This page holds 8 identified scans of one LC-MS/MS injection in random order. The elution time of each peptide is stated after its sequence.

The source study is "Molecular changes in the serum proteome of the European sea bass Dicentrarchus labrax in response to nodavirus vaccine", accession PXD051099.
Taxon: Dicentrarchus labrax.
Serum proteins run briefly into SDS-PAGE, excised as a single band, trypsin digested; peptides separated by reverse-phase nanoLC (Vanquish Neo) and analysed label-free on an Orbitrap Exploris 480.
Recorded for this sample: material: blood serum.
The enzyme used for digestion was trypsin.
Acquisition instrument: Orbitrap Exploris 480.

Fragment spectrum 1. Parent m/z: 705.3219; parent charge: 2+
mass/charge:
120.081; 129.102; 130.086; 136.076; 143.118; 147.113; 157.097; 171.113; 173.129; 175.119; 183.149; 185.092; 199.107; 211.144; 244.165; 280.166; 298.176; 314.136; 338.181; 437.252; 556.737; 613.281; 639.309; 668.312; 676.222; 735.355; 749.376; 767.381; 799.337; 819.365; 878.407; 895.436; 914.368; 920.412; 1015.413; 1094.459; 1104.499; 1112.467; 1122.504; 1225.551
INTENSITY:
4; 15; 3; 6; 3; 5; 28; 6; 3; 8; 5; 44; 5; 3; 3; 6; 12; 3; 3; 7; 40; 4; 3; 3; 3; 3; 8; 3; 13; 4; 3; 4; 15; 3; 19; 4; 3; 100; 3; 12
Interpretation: SPLPTDC[Carbamidomethyl]SDVYR, confident
Labelled peaks: {"y1 +R": 175.119, "y2 +Y": 338.181, "y3 +V": 437.252, "y5 +SD": 639.309, "y6 +C[Carbamidomethyl]": 799.337, "y7 +D": 914.368, "y8 +T": 1015.413, "y9 +P": 1112.467, "y9²⁺": 556.737, "y10 +L": 1225.551, "y10²⁺": 613.281, "b2 +SP": 185.092, "b3 +L": 298.176, "y9-H2O": 1094.459, "b3-H2O": 280.166, "a2": 157.097, "internal PT-CO": 171.113, "internal PL-CO": 183.149, "internal PT": 199.107, "internal PL": 211.144, "internal PTD": 314.136, "internal PTDC[Carbamidomethyl]SD": 676.222, "imm Y": 136.076}
RT (min): 43.0

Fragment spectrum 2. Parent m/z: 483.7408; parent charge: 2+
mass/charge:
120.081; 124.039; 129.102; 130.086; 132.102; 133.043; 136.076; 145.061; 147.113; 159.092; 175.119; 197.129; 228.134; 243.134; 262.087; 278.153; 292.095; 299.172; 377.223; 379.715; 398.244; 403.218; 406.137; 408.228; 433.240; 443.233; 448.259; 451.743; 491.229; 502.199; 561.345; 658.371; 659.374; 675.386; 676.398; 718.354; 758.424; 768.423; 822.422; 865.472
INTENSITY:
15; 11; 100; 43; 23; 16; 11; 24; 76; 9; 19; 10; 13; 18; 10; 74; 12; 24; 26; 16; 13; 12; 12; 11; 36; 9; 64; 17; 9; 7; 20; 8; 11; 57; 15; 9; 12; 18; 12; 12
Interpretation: SGM[Oxidation]NIAVMK, confident
Labelled peaks: {"y1 +K": 147.113, "y2 +M": 278.153, "y3 +V": 377.223, "y4 +A": 448.259, "y5 +I": 561.345, "y6 +N": 675.386, "y7 +M[Oxidation]": 822.422, "b2 +SG": 145.061, "b3 +M[Oxidation]": 292.095, "b4 +N": 406.137, "y1-H2O": 129.102, "y1-NH3": 130.086, "y7-CH4SO": 758.424, "b5-NH3": 502.199, "p-CH4SO²⁺": 451.743, "internal NI": 228.134, "internal M[Oxidation]N": 262.087, "internal NIA": 299.172}
RT (min): 26.5

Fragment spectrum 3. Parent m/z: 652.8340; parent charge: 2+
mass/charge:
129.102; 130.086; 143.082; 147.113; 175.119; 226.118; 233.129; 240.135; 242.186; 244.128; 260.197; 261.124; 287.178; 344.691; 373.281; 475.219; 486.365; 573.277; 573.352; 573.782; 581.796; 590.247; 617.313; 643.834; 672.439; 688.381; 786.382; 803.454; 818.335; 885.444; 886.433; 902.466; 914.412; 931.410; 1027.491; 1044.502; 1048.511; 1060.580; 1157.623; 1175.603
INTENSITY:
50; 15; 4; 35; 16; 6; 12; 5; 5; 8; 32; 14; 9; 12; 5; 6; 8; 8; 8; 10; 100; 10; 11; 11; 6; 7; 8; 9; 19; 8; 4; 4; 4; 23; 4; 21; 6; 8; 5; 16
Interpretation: AAPYVDDLRER, confident
Labelled peaks: {"y1 +R": 175.119, "y4 +LRE": 573.352, "y5 +D": 688.381, "y5²⁺": 344.691, "y7 +VD": 902.466, "y9²⁺ +PY": 581.796, "y10²⁺ +A": 617.313, "b2 +AA": 143.082, "b3 +P": 240.135, "y6-NH3": 786.382, "y7-NH3": 885.444, "y8-NH3": 1048.511, "y9-NH3²⁺": 573.277, "p-H2O²⁺": 643.834, "internal PYVD": 475.219, "internal PYVDD": 590.247, "y9-NH3²⁺+i": 573.782}
RT (min): 50.5

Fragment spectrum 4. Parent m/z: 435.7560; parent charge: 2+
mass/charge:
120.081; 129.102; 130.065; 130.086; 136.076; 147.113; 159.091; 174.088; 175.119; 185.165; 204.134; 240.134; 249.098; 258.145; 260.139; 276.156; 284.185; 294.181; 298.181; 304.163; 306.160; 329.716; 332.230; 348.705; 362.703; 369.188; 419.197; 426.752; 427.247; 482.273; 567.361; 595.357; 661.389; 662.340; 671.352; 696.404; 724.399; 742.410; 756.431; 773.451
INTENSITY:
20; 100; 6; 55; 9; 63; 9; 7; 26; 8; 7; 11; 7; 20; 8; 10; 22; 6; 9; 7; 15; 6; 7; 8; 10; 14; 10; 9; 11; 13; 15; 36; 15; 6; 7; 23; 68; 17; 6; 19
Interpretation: PDRLLEK, confident
Labelled peaks: {"y1 +K": 147.113, "y2 +E": 276.156, "y5²⁺ +RLL": 329.716, "y6 +D": 773.451, "b3 +PDR": 369.188, "b4 +L": 482.273, "b5 +L": 595.357, "b5²⁺": 298.181, "b6 +E": 724.399, "b6²⁺": 362.703, "y1-H2O": 129.102, "y1-NH3": 130.086, "y2-H2O": 258.145, "y6-NH3": 756.431, "a5": 567.361, "a6": 696.404, "p-H2O²⁺": 426.752, "p-NH3²⁺": 427.247}
RT (min): 35.6

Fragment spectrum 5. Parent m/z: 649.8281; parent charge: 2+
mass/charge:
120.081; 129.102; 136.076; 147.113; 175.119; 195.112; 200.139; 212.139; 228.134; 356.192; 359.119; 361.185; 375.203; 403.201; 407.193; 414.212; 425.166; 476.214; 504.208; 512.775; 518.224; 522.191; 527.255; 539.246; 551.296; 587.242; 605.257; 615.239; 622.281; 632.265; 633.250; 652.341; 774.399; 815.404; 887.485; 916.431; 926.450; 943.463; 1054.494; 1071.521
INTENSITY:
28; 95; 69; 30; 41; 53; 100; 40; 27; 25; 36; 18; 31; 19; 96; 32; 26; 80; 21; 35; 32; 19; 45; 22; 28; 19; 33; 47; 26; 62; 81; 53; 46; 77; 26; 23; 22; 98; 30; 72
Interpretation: NLQQYTFQTR, confident
Labelled peaks: {"y1 +R": 175.119, "y4 +FQT": 551.296, "y5 +T": 652.341, "y6 +Y": 815.404, "y7 +Q": 943.463, "y8 +Q": 1071.521, "b2 +NL": 228.134, "b3 +Q": 356.192, "y8-NH3": 1054.494, "y8-H2O²⁺": 527.255, "a2": 200.139, "imm F": 120.081, "imm Y": 136.076}
RT (min): 43.1

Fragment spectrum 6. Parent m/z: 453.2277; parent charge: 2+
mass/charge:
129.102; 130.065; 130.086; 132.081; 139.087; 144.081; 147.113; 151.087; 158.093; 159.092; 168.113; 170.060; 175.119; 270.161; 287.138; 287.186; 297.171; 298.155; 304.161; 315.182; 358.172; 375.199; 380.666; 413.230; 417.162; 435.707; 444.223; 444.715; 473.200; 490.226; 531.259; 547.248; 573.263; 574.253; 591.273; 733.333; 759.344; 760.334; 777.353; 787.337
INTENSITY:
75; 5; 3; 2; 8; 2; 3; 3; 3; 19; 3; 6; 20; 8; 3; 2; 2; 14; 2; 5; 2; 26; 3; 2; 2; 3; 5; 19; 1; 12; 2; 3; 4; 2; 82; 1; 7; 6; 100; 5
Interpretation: KWTDAER, confident
Labelled peaks: {"y1 +R": 175.119, "y2 +E": 304.161, "y3 +A": 375.199, "y4 +D": 490.226, "y5 +T": 591.273, "y6 +W": 777.353, "b2 +KW": 315.182, "b4 +TD": 531.259, "y1-NH3": 158.093, "y2-NH3": 287.138, "y3-NH3": 358.172, "y4-NH3": 473.200, "y5-H2O": 573.263, "y5-NH3": 574.253, "y6-H2O": 759.344, "y6-NH3": 760.334, "y6-NH3²⁺": 380.666, "b2-H2O": 297.171, "b2-NH3": 298.155, "a2": 287.186, "p-H2O²⁺": 444.223, "p-NH3²⁺": 444.715, "internal TDAE": 417.162, "imm W": 159.092}
RT (min): 22.6

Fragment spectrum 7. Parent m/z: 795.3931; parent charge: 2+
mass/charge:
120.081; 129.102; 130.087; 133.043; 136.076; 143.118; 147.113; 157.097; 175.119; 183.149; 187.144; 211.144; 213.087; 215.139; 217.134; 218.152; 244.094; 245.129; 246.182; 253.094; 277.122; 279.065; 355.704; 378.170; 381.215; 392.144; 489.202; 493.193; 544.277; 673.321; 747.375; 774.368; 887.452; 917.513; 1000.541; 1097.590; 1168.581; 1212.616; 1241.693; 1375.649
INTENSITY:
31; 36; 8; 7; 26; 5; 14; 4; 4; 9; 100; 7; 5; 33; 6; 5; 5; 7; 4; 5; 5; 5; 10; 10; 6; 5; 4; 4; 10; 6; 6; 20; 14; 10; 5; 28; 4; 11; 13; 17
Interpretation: TLM[Dioxidation]DPIITEYYAK, probable
Labelled peaks: {"y1 +K": 147.113, "y2 +A": 218.152, "y3 +Y": 381.215, "y4 +Y": 544.277, "y5 +E": 673.321, "y6 +T": 774.368, "y7 +I": 887.452, "y8 +I": 1000.541, "y9 +P": 1097.590, "y10 +D": 1212.616, "y11 +M[Dioxidation]": 1375.649, "b2 +TL": 215.139, "b3 +M[Dioxidation]": 378.170, "b4 +D": 493.193, "y1-H2O": 129.102, "y1-NH3": 130.087, "a2": 187.144, "internal PI-CO": 183.149, "internal PI": 211.144, "internal DP": 213.087, "internal LM[Dioxidation]": 277.122, "internal M[Dioxidation]D": 279.065, "internal LM[Dioxidation]DP": 489.202, "imm Y": 136.076}
RT (min): 70.2

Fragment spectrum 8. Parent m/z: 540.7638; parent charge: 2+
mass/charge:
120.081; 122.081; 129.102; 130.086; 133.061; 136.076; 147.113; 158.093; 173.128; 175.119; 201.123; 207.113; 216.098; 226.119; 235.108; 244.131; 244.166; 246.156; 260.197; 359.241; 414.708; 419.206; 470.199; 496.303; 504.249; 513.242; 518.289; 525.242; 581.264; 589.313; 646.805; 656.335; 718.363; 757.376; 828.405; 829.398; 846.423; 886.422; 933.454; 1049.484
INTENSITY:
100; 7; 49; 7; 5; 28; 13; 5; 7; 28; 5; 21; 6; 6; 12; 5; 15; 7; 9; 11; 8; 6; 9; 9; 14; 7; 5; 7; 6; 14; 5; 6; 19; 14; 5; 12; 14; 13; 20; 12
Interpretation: FSQEAEQ[Deamidated]LK, probable
Labelled peaks: {"y1 +K": 147.113, "y2 +L": 260.197, "y4 +EQ[Deamidated]": 518.289, "y6 +EA": 718.363, "y7 +Q": 846.423, "y8 +S": 933.454, "b2 +FS": 235.108, "y1-H2O": 129.102, "y1-NH3": 130.086, "y7-H2O": 828.405, "y7-NH3": 829.398, "y7-H2O²⁺": 414.708, "a2": 207.113, "internal SQ": 216.098, "imm F": 120.081}
RT (min): 27.9